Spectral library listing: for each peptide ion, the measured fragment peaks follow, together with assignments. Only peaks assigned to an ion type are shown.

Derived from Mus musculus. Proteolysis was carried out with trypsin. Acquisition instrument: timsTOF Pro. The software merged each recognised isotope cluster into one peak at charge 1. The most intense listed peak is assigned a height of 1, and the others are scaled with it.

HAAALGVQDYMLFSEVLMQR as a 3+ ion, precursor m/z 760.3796
m_z = 351.171; i = 0.127; annotation = b4+ | m_z = 513.749; i = 0.259; annotation = b10++ | m_z = 521.278; i = 0.274; annotation = b6+ | m_z = 547.302; i = 0.514; annotation = y4+ | m_z = 620.351; i = 0.472; annotation = b7+ |
m_z = 646.361; i = 0.185; annotation = y5+ | m_z = 775.418; i = 0.405; annotation = y6+ | m_z = 862.442; i = 0.318; annotation = y7+ | m_z = 863.434; i = 1.000; annotation = b9+ | m_z = 1009.505; i = 0.626; annotation = y8+ |
m_z = 1026.512; i = 0.187; annotation = b10+ | m_z = 1027.495; i = 0.253; annotation = y18-NH3++ | m_z = 1122.591; i = 0.102; annotation = y9+ | m_z = 1157.547; i = 0.130; annotation = b11+
Assignment confidence: 99%